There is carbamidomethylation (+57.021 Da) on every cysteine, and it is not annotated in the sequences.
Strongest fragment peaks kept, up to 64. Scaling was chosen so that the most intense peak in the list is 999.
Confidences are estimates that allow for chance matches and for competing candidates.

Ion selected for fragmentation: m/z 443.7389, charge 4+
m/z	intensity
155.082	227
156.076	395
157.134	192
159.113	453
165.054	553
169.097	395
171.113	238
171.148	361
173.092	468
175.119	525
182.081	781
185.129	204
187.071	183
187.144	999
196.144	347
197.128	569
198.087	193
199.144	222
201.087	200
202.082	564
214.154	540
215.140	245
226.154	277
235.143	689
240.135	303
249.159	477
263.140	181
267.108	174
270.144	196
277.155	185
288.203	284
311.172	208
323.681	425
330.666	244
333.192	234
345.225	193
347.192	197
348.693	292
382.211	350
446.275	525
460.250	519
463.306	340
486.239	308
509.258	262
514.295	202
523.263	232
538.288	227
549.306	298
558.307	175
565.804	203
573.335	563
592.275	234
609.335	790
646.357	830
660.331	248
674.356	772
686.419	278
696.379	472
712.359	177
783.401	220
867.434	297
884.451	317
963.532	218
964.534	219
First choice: KGFLQAGSVTAEHVAEK - 0.90
Modified residues: none; Mass error: +0.0 ppm; Explained intensity: 9%; Bonds covered: 6 of 16; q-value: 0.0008; From protein: Short-chain dehydrogenase/reductase (Rmet_3982, Q1LG76); Observed mass: 1770.926 Da; Residues the ladder does not order: K1-F3, Q5-V9, E12-V14, A15-K17
Interpreted peaks: 446.28 b(4), 169.10 b(2)-NH3, 884.45 y(8), 333.19 b(3), 783.40 y(7), 347.19 y(3), 712.36 y(6)

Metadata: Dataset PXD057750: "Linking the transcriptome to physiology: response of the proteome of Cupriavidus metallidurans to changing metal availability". The biological source of the sample is Cupriavidus metallidurans CH34. The peptides result from digestion with trypsin. Data were collected with HCD fragmentation on Orbitrap Exploris 480.